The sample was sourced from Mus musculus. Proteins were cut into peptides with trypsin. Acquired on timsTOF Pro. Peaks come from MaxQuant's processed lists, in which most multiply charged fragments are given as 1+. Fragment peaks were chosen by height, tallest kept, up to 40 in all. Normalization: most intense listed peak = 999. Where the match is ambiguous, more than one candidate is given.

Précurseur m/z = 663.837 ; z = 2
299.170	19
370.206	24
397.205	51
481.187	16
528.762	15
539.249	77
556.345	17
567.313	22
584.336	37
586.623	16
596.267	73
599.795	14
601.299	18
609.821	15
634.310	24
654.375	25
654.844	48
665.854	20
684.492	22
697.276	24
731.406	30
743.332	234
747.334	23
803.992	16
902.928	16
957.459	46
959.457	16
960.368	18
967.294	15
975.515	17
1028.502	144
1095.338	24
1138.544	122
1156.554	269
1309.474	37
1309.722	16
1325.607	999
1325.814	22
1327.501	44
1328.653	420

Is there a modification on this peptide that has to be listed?
Yes. Present: hydroxyisobutyrylation on K5.

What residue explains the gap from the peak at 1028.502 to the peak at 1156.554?
The interval measures 128.052 and matches glutamine (Q), residue mass 128.059.

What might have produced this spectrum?
AVQAK(+86.04)FGDYNK (prob. 0.90)

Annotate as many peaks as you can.
299.170 (b3+), 370.206 (b4+), 539.249 (y4+), 556.345 (a5+), 567.313 (b5-NH3+), 584.336 (b5+), 596.267 (y5+), 731.406 (b6+), 743.332 (y6+), 957.459 (y7+), 1028.502 (y8+), 1138.544 (y9-H2O+), 1156.554 (y9+)